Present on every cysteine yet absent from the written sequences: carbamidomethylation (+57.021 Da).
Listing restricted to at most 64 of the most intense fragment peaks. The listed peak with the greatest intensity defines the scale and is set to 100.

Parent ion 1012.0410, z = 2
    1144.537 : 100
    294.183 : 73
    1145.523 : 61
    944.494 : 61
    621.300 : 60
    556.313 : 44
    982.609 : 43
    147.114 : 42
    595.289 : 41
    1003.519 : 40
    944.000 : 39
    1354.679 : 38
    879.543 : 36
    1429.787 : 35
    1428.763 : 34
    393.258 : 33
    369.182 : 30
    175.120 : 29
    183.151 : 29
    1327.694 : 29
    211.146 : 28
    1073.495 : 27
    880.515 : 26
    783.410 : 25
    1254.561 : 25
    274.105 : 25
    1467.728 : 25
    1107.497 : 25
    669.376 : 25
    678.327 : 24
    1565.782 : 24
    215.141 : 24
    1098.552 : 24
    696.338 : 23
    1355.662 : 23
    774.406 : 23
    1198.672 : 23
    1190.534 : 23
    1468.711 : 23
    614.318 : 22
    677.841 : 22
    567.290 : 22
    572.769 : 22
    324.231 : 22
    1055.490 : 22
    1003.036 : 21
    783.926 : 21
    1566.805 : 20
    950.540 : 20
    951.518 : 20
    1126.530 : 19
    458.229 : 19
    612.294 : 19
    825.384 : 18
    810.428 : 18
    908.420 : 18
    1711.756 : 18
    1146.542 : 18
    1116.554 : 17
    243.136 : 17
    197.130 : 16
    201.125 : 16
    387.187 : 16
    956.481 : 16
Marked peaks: 147.114 (y1), 294.183 (y2), 393.258 (y3), 556.313 (y4), 879.543 (y7), 1428.763 (y12), 274.105 (b3), 387.187 (b4), 458.229 (b5), 595.289 (b6), 696.338 (b7), 825.384 (b8), 1073.495 (b10), 1144.537 (b11), 572.769 (b11++), 621.300 (b12++), 1354.679 (b13), 677.841 (b13++), 810.428 (y14-NH3++), 369.182 (b4-H2O), 678.327 (b7-H2O), 908.420 (b9-H2O), 1055.490 (b10-H2O), 1126.530 (b11-H2O), 612.294 (b12-H2O++), 567.290 (a6), 1003.036 (p-H2O++), 1003.519 (p-NH3++), 183.151 (int. PI-CO), 201.125 (int. SI), 211.146 (int. PI), 324.231 (int. PIL)
Putative peptide: DASIAHTETFAPILYVFK
Match probability: 99%
Mods: none | Theoretical neutral mass: 2022.0462 Da | Explained intensity: 54% | Backbone bonds with an ion: 14 of 17 | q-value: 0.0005 | From protein: Alpha-aminoadipic semialdehyde dehydrogenase (ALDH7A1, P49419) | Species: Homo sapiens | Neutral mass: 2022.067 Da | Cleavage: one end was not made by the enzyme

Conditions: The analysed material came from Homo sapiens. Recorded for this sample: material: kidney biopsy, formalin-fixed paraffin-embedded; clinical group: focal segmental glomerulosclerosis (children). Digestion enzyme: trypsin. The spectra come from Q Exactive HF, and fragmentation was by HCD.